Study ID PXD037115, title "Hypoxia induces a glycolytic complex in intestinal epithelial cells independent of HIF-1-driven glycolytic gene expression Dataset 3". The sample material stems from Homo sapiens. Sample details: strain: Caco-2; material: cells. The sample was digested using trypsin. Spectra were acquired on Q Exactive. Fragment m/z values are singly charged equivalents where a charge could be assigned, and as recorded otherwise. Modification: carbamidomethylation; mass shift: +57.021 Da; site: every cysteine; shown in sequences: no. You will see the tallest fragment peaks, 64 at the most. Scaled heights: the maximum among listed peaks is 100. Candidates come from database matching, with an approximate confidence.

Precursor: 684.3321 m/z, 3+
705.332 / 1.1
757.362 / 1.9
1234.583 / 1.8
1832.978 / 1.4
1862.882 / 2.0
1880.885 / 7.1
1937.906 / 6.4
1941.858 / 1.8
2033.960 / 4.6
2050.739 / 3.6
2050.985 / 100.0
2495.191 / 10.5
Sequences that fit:
1. IGPSILNSDLANLGAECLR, carrying a calcium ion in place of two protons (+37.947 Da) at an undetermined site | 0.40
Precursor neutral mass: 2049.974 Da
Peak labels:
705.332 / 1.1 y6
757.362 / 1.9 ?
1234.583 / 1.8 ?
1832.978 / 1.4 ?
1862.882 / 2.0 y17-H2O
1880.885 / 7.1 y17
1937.906 / 6.4 y18
1941.858 / 1.8 ?
2033.960 / 4.6 ?
2050.739 / 3.6 ?
2050.985 / 100.0 p
2495.191 / 10.5 ?